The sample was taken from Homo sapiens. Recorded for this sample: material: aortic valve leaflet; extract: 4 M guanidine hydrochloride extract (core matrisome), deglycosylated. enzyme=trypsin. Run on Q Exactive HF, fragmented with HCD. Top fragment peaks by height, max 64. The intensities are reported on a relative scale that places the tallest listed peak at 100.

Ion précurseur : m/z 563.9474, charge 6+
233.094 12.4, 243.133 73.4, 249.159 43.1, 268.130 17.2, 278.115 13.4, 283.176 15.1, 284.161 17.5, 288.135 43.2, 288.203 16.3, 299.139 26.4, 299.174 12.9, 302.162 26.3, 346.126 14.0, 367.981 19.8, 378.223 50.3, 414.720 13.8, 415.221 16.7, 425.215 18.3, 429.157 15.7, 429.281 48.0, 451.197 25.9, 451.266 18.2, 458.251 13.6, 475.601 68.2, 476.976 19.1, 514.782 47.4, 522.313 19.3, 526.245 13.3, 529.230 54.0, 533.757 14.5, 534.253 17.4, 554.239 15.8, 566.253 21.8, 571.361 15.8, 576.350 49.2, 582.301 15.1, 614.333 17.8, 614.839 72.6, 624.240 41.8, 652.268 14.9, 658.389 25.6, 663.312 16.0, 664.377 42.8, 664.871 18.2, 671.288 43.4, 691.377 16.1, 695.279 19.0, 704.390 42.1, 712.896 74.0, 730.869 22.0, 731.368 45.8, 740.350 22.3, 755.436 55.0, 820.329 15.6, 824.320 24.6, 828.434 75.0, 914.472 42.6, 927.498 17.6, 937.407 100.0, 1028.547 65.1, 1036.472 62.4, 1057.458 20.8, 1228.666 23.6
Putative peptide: LESEETMVLEAHDAQGDVPVTVTVHDFPGKK
Confidence in the match: 90%
Formula: C147H232N38O51S; Precursor mass error: -1.2 ppm; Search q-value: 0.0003; Precursor neutral mass: 3377.641 Da
Matched peaks: 243.133 [b2] | 283.176 [internal PGK] | 346.126 [internal ESE] | 414.720 [y7^2] | 429.281 [y4] | 475.601 [y13^3] | 514.782 [y9^2] | 576.350 [y5] | 614.839 [y11^2] | 664.377 [y12^2] | 671.288 [b6-H2O] | 691.377 [y6] | 704.390 [y13-NH3^2] | 712.896 [y13^2] | 820.329 [b7] | 828.434 [y7] | 927.498 [y8] | 1028.547 [y9] | 1228.666 [y11]